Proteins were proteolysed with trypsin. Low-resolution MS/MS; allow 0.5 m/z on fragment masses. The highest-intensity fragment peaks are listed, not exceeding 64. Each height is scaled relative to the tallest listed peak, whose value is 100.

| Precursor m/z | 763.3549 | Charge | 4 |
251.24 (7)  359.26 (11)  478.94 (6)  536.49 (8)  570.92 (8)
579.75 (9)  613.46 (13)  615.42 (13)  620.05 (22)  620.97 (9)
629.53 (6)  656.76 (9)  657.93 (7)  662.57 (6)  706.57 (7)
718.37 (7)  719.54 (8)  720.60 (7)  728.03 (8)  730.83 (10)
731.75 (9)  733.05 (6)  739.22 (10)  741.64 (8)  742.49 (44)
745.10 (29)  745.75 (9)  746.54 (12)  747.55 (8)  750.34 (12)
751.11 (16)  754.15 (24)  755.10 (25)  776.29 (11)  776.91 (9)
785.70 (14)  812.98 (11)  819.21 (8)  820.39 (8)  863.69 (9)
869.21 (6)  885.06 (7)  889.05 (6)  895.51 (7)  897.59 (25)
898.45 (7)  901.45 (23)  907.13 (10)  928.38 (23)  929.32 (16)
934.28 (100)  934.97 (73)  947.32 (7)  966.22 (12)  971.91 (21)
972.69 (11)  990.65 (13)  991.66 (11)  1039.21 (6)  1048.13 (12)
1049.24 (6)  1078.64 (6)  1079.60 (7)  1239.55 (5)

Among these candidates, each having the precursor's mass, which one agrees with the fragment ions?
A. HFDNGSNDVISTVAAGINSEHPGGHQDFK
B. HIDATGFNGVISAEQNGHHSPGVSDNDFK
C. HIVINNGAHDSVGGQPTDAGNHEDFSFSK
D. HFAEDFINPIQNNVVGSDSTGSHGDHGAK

C
Count the b and y ions that match: 9 for A, 10 for B, 26 for C and 13 for D.

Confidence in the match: 99%
Ions assigned: 615.42: y5+, 620.05: y11++, 728.03: y13++, 776.29: y14++, 869.21: y16++, 897.59: y17++, 947.32: y18++, 990.65: y19++, 1048.13: y20++, 863.69: y25+++, 901.45: y26+++, 934.28: y27+++, 971.91: y28+++, 251.24: b2+, 478.94: b9++, 536.49: b10++, 629.53: b12++, 750.34: b15++, 907.13: b18++, 812.98: b24+++, 1239.55: b12-H2O+, 579.75: b11++ or y16+++